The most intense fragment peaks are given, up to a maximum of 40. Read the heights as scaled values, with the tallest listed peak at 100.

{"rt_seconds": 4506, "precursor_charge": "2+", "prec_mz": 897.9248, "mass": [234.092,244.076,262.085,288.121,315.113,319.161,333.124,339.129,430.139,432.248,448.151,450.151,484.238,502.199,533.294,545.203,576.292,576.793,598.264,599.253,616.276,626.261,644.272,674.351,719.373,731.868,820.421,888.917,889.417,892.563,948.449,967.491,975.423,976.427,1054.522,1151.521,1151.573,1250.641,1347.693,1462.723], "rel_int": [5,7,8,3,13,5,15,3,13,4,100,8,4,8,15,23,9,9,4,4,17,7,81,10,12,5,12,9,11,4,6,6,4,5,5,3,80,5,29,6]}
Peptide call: C(+57.02)TADPVPSFTWTLDGK (high, 99%)
Elemental formula: C80H119N19O26S; Theoretical neutral mass: 1793.8294 Da; Cleavages seen: 12 of 15
Fragment ions: 448.151 b4; 644.272 b6; 1151.573 y10; 1347.693 y12; 545.203 b5; 616.276 a6; 333.124 b3; 533.294 y5; 315.113 b3-18; 430.139 b4-18; 820.421 y7; 719.373 y6; 889.417 p-17(2+); 674.351 y12(2+); 888.917 p-18(2+); 576.793 y10(2+) 13C; 576.292 y10(2+); 262.085 b2; 244.076 b2-18; 626.261 b6-18; 1462.723 y13; 967.491 y8; 234.092 a2; 1054.522 y9; 731.868 y13(2+); 319.161 y3; 1250.641 y11; 432.248 y4; 975.423 b9; 288.121 int(TAD)

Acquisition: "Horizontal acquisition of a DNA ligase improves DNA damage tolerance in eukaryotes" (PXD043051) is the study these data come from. This one is from Adineta vaga. Experimental condition: material: whole animal soluble protein extract. Peptides were generated by digestion with trypsin. MS instrument: timsTOF Pro.